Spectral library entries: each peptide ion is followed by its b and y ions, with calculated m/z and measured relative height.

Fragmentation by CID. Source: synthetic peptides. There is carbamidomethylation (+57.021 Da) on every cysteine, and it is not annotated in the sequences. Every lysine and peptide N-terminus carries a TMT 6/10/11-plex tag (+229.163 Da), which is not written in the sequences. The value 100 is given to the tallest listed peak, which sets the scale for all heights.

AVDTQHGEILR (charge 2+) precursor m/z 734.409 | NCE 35
288.203	2	y2
301.207	16	b1
400.276	13	b2
401.287	14	y3
441.238	6	b6²⁺
469.748	8	b7²⁺
515.303	92	b3
530.330	2	y4
534.270	44	b8²⁺
584.309	1	y10²⁺
587.351	12	y5
590.812	24	b9²⁺
616.350	6	b4
647.354	9	b10²⁺
724.410	10	y6
744.409	15	b5
852.469	5	y7
881.468	9	b6
938.489	3	b7
953.516	100	y8
1067.532	14	b8
1068.543	23	y9
1167.612	15	y10
1180.616	6	b9
1293.700	12	b10

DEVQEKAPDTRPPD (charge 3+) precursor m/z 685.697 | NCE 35
231.098	1	y2
328.150	4	y3
345.197	2	b1
474.240	3	b2
573.308	2	b3
585.299	43	y5
594.337	8	b6²⁺
613.341	5	y9²⁺
629.856	14	b7²⁺
700.326	1	y6
701.367	2	b4
735.896	100	b9²⁺
741.891	1	y11²⁺
786.419	2	b10²⁺
791.425	3	y12²⁺
797.379	4	y7
830.409	3	b5
855.947	8	y13²⁺
864.470	6	b11²⁺
868.416	2	y8

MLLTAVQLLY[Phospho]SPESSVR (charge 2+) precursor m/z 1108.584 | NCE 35
361.219	15	y3
448.251	21	y4
474.295	37	b2
502.708	4	y8²⁺
559.250	13	y9²⁺
577.294	5	y5
587.379	39	b3
615.792	4	y10²⁺
674.347	28	y6
679.821	4	y11²⁺
688.427	28	b4
729.355	28	y12²⁺
759.464	43	b5
761.379	51	y7
764.874	8	y13²⁺
815.398	14	y14²⁺
858.532	72	b6
871.940	13	y15²⁺
986.591	100	b7
1004.408	80	y8
1099.675	42	b8
1117.493	33	y9
1212.759	45	b9
1230.577	49	y10
1358.635	8	y11
1455.788	34	b10
1457.704	31	y12
1528.741	30	y13
1542.820	17	b11
1629.788	38	y14
1639.873	3	b12
1742.872	18	y15
1768.916	9	b13
1855.957	14	y16
1942.980	4	b15

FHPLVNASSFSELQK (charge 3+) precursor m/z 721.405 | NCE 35
362.721	5	b4²⁺
373.734	1	y4²⁺
376.276	35	y1
377.239	9	b1
412.255	7	b5²⁺
469.276	10	b6²⁺
490.784	3	y6²⁺
504.334	72	y2
514.298	14	b2
534.300	3	y7²⁺
548.311	8	b8²⁺
577.816	2	y8²⁺
591.827	6	b9²⁺
611.350	1	b3
613.335	4	y9²⁺
617.418	33	y3
665.361	11	b10²⁺
670.356	4	y10²⁺
708.877	24	b11²⁺
724.434	2	b4
746.461	16	y4
773.399	79	b12²⁺
823.503	7	b5
824.959	7	y13²⁺
829.941	100	b13²⁺
833.493	31	y5
893.970	87	b14²⁺
937.546	3	b6
980.561	10	y6
1008.583	3	b7
1067.593	7	y7
1095.615	2	b8
1154.625	6	y8
1182.647	2	b9
1225.663	1	y9
1339.706	2	y10

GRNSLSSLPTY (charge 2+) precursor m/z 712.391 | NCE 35
283.129	9	y2
379.230	2	b5²⁺
380.182	40	y3
422.746	4	b6²⁺
443.293	3	b2
466.262	30	b7²⁺
493.266	6	y4
522.804	50	b8²⁺
557.336	4	b3
571.330	24	b9²⁺
580.298	2	y5
621.854	51	b10²⁺
644.368	2	b4
667.330	1	y6
757.452	5	b5
844.484	4	b6
931.516	14	b7
1044.600	100	b8
1242.700	1	b10

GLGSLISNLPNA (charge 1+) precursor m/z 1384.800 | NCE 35
457.297	7	b3
528.278	4	y5
544.329	3	b4
657.413	44	b5
728.394	56	y7
770.497	11	b6
841.478	100	y8
857.529	9	b7
971.572	31	b8
985.531	2	y10
1084.656	52	b9
1098.615	1	y11
1181.709	2	b10
1295.752	87	b11

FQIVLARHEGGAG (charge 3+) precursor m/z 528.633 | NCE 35
261.119	2	y4
377.239	7	b1
390.162	5	y5
434.225	24	y9²⁺
483.759	15	y10²⁺
505.297	54	b2
597.869	90	b8²⁺
618.381	100	b3
662.390	76	b9²⁺
683.322	17	y7
690.901	34	b10²⁺
717.450	46	b4
719.412	100	b11²⁺
754.359	41	y8
754.930	20	b12²⁺
830.534	7	b5
867.443	59	y9
901.571	5	b6
966.512	7	y10

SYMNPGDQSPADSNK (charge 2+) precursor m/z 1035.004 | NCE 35
317.202	4	b1
376.276	7	y1
480.266	13	b2
490.319	3	y2
577.351	67	y3
611.306	22	b3
672.833	3	y11²⁺
692.378	6	y4
725.349	68	b4
763.415	2	y5
822.402	3	b5
860.468	39	y6
879.423	5	b6
947.500	20	y7
994.450	100	b7
1075.558	26	y8
1122.509	16	b8
1190.585	6	y9
1209.541	19	b9
1247.607	7	y10
1344.659	55	y11
1377.631	3	b11
1458.702	10	y12
1492.658	37	b12
1579.690	1	b13
1589.743	4	y13
1693.733	3	b14
1752.806	2	y14

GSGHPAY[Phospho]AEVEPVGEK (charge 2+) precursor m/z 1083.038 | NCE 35
374.224	2	b2
376.276	20	y1
431.245	7	b3
505.318	5	y2
525.734	4	b8²⁺
558.311	2	y8²⁺
562.340	18	y3
568.304	32	b4
590.255	2	b9²⁺
593.829	1	y9²⁺
661.408	5	y4
665.357	7	b5
704.311	2	b11²⁺
715.344	4	y10²⁺
736.394	9	b6
750.863	2	y11²⁺
758.461	72	y5
802.371	2	b13²⁺
830.882	2	b14²⁺
887.504	22	y6
895.403	14	b15²⁺
896.429	3	y14²⁺
939.945	5	y15²⁺
979.424	12	b7
986.572	19	y7
1050.461	100	b8
1115.615	8	y8
1179.503	11	b9
1186.652	12	y9
1278.572	15	b10
1407.614	40	b11
1429.681	4	y10
1500.719	10	y11
1504.667	3	b12
1597.771	36	y12
1603.735	15	b13
1660.757	2	b14
1734.830	2	y13
1789.800	8	b15
1791.852	2	y14

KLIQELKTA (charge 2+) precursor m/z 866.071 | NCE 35
459.777	1	y6²⁺
471.331	2	b4²⁺
516.319	2	y7²⁺
535.852	1	b5²⁺
548.361	11	y3
587.428	25	b1
592.394	3	b6²⁺
661.445	22	y4
700.512	16	b2
771.023	100	b7²⁺
790.487	12	y5
813.596	17	b3
821.547	32	b8²⁺
918.546	15	y6
941.655	12	b4
1031.630	15	y7
1070.697	27	b5
1144.714	24	y8
1183.781	13	b6

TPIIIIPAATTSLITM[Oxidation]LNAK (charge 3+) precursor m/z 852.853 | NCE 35
331.218	9	b1
376.276	93	y1
411.241	5	y5²⁺
428.271	5	b2
447.313	39	y2
461.765	7	y6²⁺
518.307	9	y7²⁺
541.355	20	b3
561.356	84	y3
574.849	7	y8²⁺
618.365	9	y9²⁺
654.439	14	b4
668.889	7	y10²⁺
674.440	80	y4
719.413	16	y11²⁺
754.931	14	y12²⁺
767.523	41	b5
790.450	11	y13²⁺
821.475	91	y5
838.976	27	y14²⁺
880.607	100	b6
895.518	5	y15²⁺
922.523	61	y6
952.060	14	y16²⁺
977.660	9	b7
1008.602	7	y17²⁺
1035.607	34	y7
1048.697	7	b8
1065.145	5	y18²⁺
1113.671	5	y19²⁺
1119.734	14	b9
1148.691	18	y8
1220.782	7	b10
1235.723	11	y9
1321.829	5	b11
1336.771	5	y10
1408.861	2	b12
1521.945	5	b13
1635.029	11	b14

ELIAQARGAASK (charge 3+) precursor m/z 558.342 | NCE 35
359.213	27	b1
376.276	22	y1
409.756	3	y6²⁺
445.274	11	y7²⁺
463.308	43	y2
472.297	27	b2
506.311	100	b7²⁺
509.304	8	y8²⁺
534.345	49	y3
534.822	16	b8²⁺
544.822	41	y9²⁺
570.340	3	b9²⁺
585.381	43	b3
601.364	43	y10²⁺
605.382	24	y4
649.375	14	b11²⁺
656.418	27	b4
657.906	59	y11²⁺
662.403	81	y5
784.477	24	b5
855.514	16	b6

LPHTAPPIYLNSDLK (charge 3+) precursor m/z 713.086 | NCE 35
339.710	2	b4²⁺
343.254	3	b1
375.229	3	b5²⁺
376.276	8	y1
423.755	4	b6²⁺
472.282	1	b7²⁺
489.360	10	y2
528.824	10	b8²⁺
541.308	1	y7²⁺
577.366	2	b3
604.387	9	y3
610.355	13	b9²⁺
646.377	1	y9²⁺
666.898	22	b10²⁺
678.414	5	b4
691.419	13	y4
694.903	100	y10²⁺
723.919	9	b11²⁺
730.422	1	y11²⁺
749.451	53	b5
767.435	7	b12²⁺
805.462	18	y5
824.948	16	b13²⁺
881.490	11	b14²⁺
918.546	7	y6
1056.640	2	b8
1081.609	6	y7
1219.704	1	b9
1291.746	2	y9
1388.799	1	y10

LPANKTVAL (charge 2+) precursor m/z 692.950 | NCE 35
343.254	40	b1
440.307	1	b2
491.826	9	b5²⁺
511.344	3	b3
521.827	8	y8²⁺
542.350	20	b6²⁺
591.884	60	b7²⁺
625.387	2	b4
627.403	57	b8²⁺
760.513	2	y5
874.556	3	y6
945.593	2	y7
1042.646	100	y8